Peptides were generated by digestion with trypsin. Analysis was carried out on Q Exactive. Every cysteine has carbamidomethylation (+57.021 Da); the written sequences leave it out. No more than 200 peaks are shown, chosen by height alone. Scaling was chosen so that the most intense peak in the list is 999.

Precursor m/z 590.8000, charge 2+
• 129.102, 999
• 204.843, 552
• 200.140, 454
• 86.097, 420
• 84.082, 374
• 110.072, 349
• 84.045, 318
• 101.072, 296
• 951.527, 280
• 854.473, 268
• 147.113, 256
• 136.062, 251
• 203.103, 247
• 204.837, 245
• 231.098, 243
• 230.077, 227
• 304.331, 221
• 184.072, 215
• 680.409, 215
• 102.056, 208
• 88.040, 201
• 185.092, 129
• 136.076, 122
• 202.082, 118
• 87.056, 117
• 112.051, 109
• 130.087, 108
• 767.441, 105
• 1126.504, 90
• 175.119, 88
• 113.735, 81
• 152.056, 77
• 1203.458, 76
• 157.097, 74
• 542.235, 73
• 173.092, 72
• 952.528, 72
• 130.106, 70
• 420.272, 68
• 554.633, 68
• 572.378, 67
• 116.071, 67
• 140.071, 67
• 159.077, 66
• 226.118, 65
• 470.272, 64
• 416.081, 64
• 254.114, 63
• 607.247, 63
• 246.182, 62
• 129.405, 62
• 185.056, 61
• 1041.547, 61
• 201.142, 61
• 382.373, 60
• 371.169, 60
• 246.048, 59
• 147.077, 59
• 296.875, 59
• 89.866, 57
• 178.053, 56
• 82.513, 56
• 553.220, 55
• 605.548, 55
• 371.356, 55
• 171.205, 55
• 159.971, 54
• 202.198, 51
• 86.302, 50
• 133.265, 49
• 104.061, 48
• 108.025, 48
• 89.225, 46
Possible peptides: {"NDPSSPLHSVK": "99%"}
Modified residues: none | Chemical formula: C50H81N15O18 | Calculated mass: 1179.5884 Da | Matched intensity: 41% | Backbone bonds with an ion: 7 of 10 | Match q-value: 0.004 | Neutral mass: 1179.585 Da
Ions assigned:
84.082	immonium K-NH3
86.097	immonium L/I
87.056	a1
88.040	immonium D
110.072	immonium H
129.102	y1-H2O
130.087	y1-NH3
130.106	y1-H2O iso1
147.113	y1
202.082	a2
230.077	b2
246.182	y2
470.272	y4
680.409	y6
767.441	y7
854.473	y8
951.527	y9
952.528	y9 iso1